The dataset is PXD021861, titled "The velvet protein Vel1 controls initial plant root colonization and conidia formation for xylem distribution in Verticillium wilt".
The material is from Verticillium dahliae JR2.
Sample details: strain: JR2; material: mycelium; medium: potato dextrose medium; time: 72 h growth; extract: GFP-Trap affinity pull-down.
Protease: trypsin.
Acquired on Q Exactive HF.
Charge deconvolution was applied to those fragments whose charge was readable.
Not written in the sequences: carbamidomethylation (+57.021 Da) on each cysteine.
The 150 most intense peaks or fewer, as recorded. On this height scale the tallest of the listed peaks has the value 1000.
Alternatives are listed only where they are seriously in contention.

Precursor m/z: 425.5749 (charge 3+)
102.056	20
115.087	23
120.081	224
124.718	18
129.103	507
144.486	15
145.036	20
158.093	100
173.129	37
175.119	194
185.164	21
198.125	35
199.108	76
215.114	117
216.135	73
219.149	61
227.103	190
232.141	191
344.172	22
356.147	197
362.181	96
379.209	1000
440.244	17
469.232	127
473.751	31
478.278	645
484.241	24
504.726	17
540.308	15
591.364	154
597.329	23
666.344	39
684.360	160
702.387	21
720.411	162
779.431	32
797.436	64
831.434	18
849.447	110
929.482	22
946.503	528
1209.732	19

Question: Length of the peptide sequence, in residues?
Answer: A total of 11 residues.

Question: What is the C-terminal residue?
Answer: R (arginine).

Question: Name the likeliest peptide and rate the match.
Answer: LSKPEELVFGR (very strong)

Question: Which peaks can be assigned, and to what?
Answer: [(379.21, "y3"), (478.28, "y4"), (946.50, "y8"), (120.08, "F immonium"), (356.15, "internal-PEE"), (175.12, "y1"), (232.14, "y2"), (227.10, "internal-PE"), (720.41, "y6"), (684.36, "b6"), (591.36, "y5"), (469.23, "internal-PEEL"), (215.11, "y2-NH3"), (849.45, "y7"), (158.09, "y1-NH3"), (362.18, "y3-NH3"), (199.11, "internal-PE-CO"), (216.14, "internal-SK"), (797.44, "b7"), (666.34, "b6-H2O"), (173.13, "a2"), (198.13, "internal-SK-H2O"), (779.43, "b7-H2O"), (473.75, "y8^2"), (484.24, "internal-KPEE"), (929.48, "y8-NH3"), (702.39, "y6-H2O"), (102.06, "E immonium"), (831.43, "y7-H2O"), (440.24, "b8-NH3^2")]

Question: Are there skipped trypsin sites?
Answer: No site was missed.

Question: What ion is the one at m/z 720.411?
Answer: The peak at m/z 720.411 is the ion y6, which here means the last 6 residues (ELVFGR), charge 1+.

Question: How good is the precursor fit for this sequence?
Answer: Error -0.1 ppm vs. calculated m/z 425.5750.